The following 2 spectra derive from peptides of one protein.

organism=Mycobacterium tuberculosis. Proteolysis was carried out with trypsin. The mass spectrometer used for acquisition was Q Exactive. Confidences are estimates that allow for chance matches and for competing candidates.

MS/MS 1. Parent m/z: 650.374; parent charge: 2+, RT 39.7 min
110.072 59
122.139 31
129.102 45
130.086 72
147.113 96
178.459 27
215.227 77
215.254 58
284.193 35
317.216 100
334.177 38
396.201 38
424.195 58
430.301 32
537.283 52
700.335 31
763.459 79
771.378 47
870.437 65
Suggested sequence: ASAGHIYAVIGLK, probability 99%
Interpreted peaks: y3 (317.216), y1 (147.113), y7 (763.459), y1-NH3 (130.086), b9 (870.437), immonium H (110.072), b5 (424.195), b6 (537.283), b8 (771.378), y1-H2O (129.102), a5 (396.201), internal YAV (334.177), internal AVI (284.193), y4 (430.301), b7 (700.335)

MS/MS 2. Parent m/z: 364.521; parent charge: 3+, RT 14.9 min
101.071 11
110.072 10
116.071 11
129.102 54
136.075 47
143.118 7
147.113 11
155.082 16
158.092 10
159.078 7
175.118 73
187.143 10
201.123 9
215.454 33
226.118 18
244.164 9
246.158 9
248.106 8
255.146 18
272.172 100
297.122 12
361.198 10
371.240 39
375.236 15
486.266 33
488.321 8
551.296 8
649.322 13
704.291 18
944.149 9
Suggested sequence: QADKYDVPR, probability 99%
Interpreted peaks: y2 (272.172), y1 (175.118), immonium Y (136.075), y3 (371.240), y4 (486.266), y2-NH3 (255.146), b6-NH3 (704.291), y5 (649.322), b3-H2O (297.122), a1 (101.071), y1-NH3 (158.092)

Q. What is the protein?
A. Elongation factor G (fusA, P9WNM7).

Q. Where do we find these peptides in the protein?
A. QADKYDVPR (125-133), ASAGHIYAVIGLK (374-386).

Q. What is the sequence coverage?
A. Residues covered: 22; residues in the protein: 701; coverage: 3%.